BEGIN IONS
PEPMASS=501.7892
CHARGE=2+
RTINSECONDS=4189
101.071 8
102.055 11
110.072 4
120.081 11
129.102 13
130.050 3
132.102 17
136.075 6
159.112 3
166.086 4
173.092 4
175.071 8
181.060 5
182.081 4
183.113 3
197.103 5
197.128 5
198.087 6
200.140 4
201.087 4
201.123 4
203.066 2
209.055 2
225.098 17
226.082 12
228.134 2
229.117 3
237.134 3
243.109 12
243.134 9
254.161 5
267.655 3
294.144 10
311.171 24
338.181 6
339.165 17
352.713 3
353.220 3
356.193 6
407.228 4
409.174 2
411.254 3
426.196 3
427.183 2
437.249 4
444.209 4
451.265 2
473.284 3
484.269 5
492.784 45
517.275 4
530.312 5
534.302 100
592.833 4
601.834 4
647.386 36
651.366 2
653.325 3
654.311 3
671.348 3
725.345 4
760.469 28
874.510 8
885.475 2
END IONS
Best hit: QNILPRVY [0.99]
PTMs: none
Molecular formula: C46H75N13O12
Calculated mass: 1001.5658 Da
Intensity explained: 61%
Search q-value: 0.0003
Protein match: Cytoplasmic FMR1-interacting protein 2 (CYFIP2, Q96F07)
Protein positions: 1053-1060
Precursor neutral mass: 1001.564 Da
Assignments: [(101.071, "a1"), (136.075, "imm Y"), (182.081, "y1"), (200.140, "int NI-CO"), (225.098, "b2-H2O"), (226.082, "b2-NH3"), (228.134, "int NI"), (243.109, "b2"), (254.161, "int PR"), (267.655, "y4(2+)"), (338.181, "b3-H2O"), (339.165, "b3-NH3"), (352.713, "b6-H2O(2+)"), (356.193, "b3"), (411.254, "b7(2+)"), (437.249, "y3"), (451.265, "b4-H2O"), (492.784, "precursor-H2O(2+)"), (517.275, "y4-NH3"), (534.302, "y4"), (647.386, "y5"), (760.469, "y6"), (874.510, "y7")]

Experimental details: Sample species: Homo sapiens. Sample conditions: material: prefrontal cortex, sarkosyl-insoluble filament extract; clinical group: FTLD-TDP type C; extract: sarkosyl-insoluble, chymotrypsin digest; fraction: 1. Protein digestion was performed with chymotrypsin. Instrument: Q Exactive Plus, HCD.